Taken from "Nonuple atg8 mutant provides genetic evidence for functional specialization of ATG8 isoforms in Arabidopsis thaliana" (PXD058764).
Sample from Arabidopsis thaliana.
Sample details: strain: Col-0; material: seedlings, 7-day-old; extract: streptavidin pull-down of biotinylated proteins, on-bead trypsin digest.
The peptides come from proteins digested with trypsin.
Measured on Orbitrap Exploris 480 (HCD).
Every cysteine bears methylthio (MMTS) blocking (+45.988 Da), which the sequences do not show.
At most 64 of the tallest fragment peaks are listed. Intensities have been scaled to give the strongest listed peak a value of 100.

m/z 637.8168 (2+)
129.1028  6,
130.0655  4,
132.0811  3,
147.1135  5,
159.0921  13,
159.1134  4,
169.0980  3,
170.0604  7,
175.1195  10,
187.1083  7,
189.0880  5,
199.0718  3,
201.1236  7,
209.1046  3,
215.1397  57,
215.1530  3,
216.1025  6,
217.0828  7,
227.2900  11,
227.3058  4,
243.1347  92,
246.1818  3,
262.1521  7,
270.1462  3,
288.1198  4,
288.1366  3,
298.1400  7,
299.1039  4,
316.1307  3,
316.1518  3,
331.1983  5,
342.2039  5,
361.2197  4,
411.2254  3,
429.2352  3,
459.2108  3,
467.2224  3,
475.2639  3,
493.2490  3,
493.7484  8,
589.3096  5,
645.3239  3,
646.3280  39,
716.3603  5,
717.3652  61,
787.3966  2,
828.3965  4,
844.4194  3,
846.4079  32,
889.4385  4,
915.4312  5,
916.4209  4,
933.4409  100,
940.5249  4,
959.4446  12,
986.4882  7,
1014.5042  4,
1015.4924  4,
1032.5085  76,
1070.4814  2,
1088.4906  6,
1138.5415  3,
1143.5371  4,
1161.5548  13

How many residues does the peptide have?
Residue count: 12.

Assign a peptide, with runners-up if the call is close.
IEVSEAGNNVSR 90%

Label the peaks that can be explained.
933.4409  y9
243.1347  b2
1032.5085  y10
717.3652  y7
215.1397  a2
646.3280  y6
846.4079  y8
1161.5548  y11
175.1195  y1
217.0828  internal SE
298.1400  internal EVS-H2O
262.1521  y2
187.1083  internal VS
342.2039  b3
915.4312  y9-H2O
189.0880  internal SE-CO
589.3096  y5
159.1134  internal VS-CO
916.4209  y9-NH3
828.3965  y8-H2O
1143.5371  y11-H2O
1015.4924  y10-NH3
288.1198  internal SEA
1014.5042  y10-H2O
361.2197  y3
199.0718  internal SE-H2O
169.0980  internal VS-H2O
475.2639  y4
411.2254  b4-H2O
316.1518  internal EVS
467.2224  y9(2+)
429.2352  b4

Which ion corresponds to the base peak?
The peak at m/z 933.4409 comes from y9, that is, the last 9 residues (SEAGNNVSR), charge 1+.

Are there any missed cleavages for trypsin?
Zero missed sites.

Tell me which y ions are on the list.
y1, y2, y3, y4, y5, y6, y7, y8, y9, y10 and y11.